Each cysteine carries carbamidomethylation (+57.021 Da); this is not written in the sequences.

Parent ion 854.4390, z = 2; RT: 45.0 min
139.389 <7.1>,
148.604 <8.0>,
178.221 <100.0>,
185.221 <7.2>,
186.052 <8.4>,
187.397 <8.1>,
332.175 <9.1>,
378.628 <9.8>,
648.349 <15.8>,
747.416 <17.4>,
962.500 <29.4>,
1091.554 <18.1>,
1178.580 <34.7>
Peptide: VTSK[+114.0429]SESQVTMLQR
Chance of being right: 90%
Cleavages seen: 5 of 13
Protein: Cationic amino acid transporter 2 (SLC7A2, P52569)
Neutral mass: 1706.863 Da
Stretches of unproven order: V1-K4, S7-Q8, T10-R14
Peak assignments:
648.349 y5
747.416 y6
962.500 y8
1091.554 y9
1178.580 y10

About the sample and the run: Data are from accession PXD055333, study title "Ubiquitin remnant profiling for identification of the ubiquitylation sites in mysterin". The sample comes from Homo sapiens. Recorded for this sample: strain: HEK293T; material: cells; genotype: mysterin ATPase mutant (K2426A/K2775A) overexpression; extract: K-ε-GG ubiquitin remnant peptide enrichment. Enzymatic digestion was performed using trypsin. Run on Orbitrap Fusion Lumos, fragmented with HCD.